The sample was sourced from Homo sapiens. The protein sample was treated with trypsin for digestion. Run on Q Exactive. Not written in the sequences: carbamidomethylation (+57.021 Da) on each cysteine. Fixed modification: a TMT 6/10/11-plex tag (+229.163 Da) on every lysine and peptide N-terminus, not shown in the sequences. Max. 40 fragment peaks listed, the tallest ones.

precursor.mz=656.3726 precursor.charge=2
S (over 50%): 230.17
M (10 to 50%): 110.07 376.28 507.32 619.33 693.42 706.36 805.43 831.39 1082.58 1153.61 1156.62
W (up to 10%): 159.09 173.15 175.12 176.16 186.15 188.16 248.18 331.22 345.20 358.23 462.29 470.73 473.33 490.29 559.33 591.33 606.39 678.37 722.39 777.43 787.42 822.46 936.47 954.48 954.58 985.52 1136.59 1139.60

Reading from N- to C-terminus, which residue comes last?
K (lysine).

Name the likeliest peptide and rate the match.
PYESVMK [highly likely, 90%]

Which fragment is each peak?
intact tag = 230.17 | y_1 = 376.28 | b_4 = 706.36 | y_2 = 507.32 | b_3 = 619.33 | y_4 = 693.42 | b_5 = 805.43 | a_5 = 777.43 | a_2 = 462.29 | y_3 = 606.39 | b_2 = 490.29 | a_3 = 591.33 | b_6 = 936.47 | y_5 = 822.46 | y_6 = 985.52 | a_4 = 678.37 | b_5-H2O = 787.42

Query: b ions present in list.
b2, b3, b4, b5 and b6.